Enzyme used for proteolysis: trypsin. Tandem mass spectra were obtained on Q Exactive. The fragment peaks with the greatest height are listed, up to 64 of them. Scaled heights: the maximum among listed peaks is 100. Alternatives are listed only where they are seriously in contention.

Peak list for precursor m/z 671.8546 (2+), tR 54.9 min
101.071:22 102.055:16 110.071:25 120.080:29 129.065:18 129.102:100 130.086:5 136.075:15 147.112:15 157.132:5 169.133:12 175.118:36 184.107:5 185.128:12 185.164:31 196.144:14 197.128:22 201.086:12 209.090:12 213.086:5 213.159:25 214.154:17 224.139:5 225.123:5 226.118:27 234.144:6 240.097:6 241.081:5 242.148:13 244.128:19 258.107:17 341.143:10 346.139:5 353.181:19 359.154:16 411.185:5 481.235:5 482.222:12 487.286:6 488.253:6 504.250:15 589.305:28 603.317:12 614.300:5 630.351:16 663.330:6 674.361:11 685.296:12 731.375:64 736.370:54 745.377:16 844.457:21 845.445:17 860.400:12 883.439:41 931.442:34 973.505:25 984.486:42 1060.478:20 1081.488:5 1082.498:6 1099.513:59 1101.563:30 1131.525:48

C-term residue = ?
R (arginine).

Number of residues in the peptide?
Its length is 12 residues.

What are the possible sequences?
QIQELGAVTNNR (confidence 99%)

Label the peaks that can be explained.
a1 = 101.071, E immonium = 102.055, y1 = 175.118, a2 = 214.154, b2-H2O = 224.139, b2-NH3 = 225.123, b2 = 242.148, b3-NH3 = 353.181, b4-H2O = 481.235, b4-NH3 = 482.222, y4 = 504.250, y5 = 603.317, y6 = 674.361, y7 = 731.375, y8 = 844.457, y9 = 973.505, y10 = 1101.563

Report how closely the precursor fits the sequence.
Using the theoretical m/z of 671.8573, one obtains an error of -4.0 ppm.

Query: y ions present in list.
y1, y4, y5, y6, y7, y8, y9 and y10.

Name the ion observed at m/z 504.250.
Ion y4 is the peak at m/z 504.250: the last 4 residues (TNNR), charge 1+.